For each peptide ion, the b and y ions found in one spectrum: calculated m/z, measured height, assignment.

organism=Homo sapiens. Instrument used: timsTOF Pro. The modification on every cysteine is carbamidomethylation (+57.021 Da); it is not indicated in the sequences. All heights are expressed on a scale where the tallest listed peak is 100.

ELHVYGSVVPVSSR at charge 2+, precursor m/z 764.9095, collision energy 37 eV
380.1928   42% (b3); 479.2613   73% (b4);
545.3042   85% (y5); 644.3726   44% (y6);
786.3781   36% (b7); 830.4730   74% (y8);
887.4945   67% (y9); 1050.5579   100% (y10)

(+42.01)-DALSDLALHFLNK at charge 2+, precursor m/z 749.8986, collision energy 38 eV
229.0819   100% (b2); 261.1557   22% (y2);
342.1660   56% (b3); 374.2398   26% (y3);
429.1980   11% (b4); 521.3082   23% (y4);
544.2249   50% (b5); 657.3090   21% (b6);
658.3671   54% (y5); 728.3461   8% (b7);
771.4512   48% (y6); 841.4302   24% (b8);
842.4883   39% (y7); 955.5724   22% (y8);
978.4891   5% (b9); 1070.5994   8% (y9);
1125.5575   17% (b10); 1157.6313   25% (y10);
1238.6416   24% (b11); 1270.7155   15% (y11)

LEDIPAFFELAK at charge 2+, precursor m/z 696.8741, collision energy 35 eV
358.1609   60% (b3); 460.2766   60% (y4);
568.2977   45% (b5); 754.4134   22% (y6);
825.4505   100% (y7); 922.5033   62% (y8);
1035.5874   55% (y9); 1150.6143   65% (y10);
1279.6569   30% (y11)

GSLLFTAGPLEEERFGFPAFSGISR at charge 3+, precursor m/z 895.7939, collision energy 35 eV
258.1448   79% (b3); 371.2289   100% (b4);
518.2973   31% (b5); 519.2885   21% (y5);
619.3450   63% (b6); 690.3821   51% (b7);
737.3940   44% (y7); 824.4225   36% (b15^2+);
834.4468   28% (y8); 926.4674   7% (b17^2+);
969.9891   26% (y17^2+); 981.5153   47% (y9);
998.4998   35% (y18^2+); 1034.0183   19% (y19^2+);
1084.5422   34% (y20^2+); 1158.0764   65% (y21^2+);
1214.6184   32% (y22^2+)

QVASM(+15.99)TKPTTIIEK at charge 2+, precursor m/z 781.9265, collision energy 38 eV
228.1343   89% (b2); 276.1554   100% (y2);
299.1714   66% (b3); 386.2034   63% (b4);
389.2395   96% (y3); 502.3235   63% (y4);
533.2388   47% (b5); 603.3712   48% (y5);
634.2865   61% (b6); 704.4189   52% (y6);
762.3815   61% (b7); 801.4716   94% (y7);
929.5666   24% (y8); 1030.6143   59% (y9);
1061.5295   55% (b10); 1174.6136   38% (b11);
1177.6497   65% (y10); 1264.6818   29% (y11);
1335.7189   69% (y12); 1416.7404   22% (b13)

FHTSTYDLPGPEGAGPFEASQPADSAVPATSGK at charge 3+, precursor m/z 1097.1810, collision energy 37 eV
291.1663   65% (y3); 550.7828   69% (y12^2+);
560.3038   43% (y6); 852.3522   50% (b7);
932.4683   33% (y10); 952.4285   55% (b18^2+);
965.4363   43% (b8); 972.9685   37% (y21^2+);
987.9471   45% (b19^2+); 1003.5055   40% (y11);
1095.4923   48% (b21^2+); 1100.5582   100% (y12);
1119.5105   45% (b10); 1163.0533   42% (y25^2+);
1179.5374   39% (b23^2+); 1219.5953   66% (y26^2+);
1237.0508   37% (b24^2+); 1316.0853   48% (b26^2+);
1365.6195   33% (b27^2+)

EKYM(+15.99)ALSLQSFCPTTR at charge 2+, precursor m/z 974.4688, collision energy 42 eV
258.1448   100% (b2); 421.2082   52% (b3);
474.2671   71% (y4); 568.2436   49% (b4);
634.2977   54% (y5); 639.2807   27% (b5);
752.3647   58% (b6); 781.3661   84% (y6);
839.3968   39% (b7); 868.3982   48% (y7);
952.4808   53% (b8); 996.4567   65% (y8);
1080.5394   25% (b9); 1109.5408   12% (y9);
1167.5714   15% (b10); 1196.5729   94% (y10);
1309.6569   14% (y11); 1380.6940   12% (y12);
1474.6705   14% (b12); 1527.7294   56% (y13)

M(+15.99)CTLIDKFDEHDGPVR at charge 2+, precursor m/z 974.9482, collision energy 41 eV
409.1210   49% (b3); 428.2616   100% (y4);
522.2051   48% (b4); 680.3475   16% (y6);
750.3161   40% (b6); 809.3900   20% (y7);
878.4110   34% (b7); 924.4170   24% (y8);
1025.4795   20% (b8); 1071.4854   27% (y9);
1140.5063   58% (b9); 1199.5803   36% (y10);
1314.6073   29% (y11); 1521.6349   31% (b12)

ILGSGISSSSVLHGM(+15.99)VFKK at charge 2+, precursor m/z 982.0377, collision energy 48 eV
422.2762   33% (y3); 428.2504   51% (b5);
521.3446   73% (y4); 541.3344   100% (b6);
628.3665   27% (b7); 668.3800   59% (y5);
725.4015   59% (y6); 862.4604   27% (y7);
975.5444   33% (y8); 988.5309   49% (b11);
1074.6128   47% (y9); 1161.6449   41% (y10);
1295.6954   33% (b14); 1422.7410   54% (y13)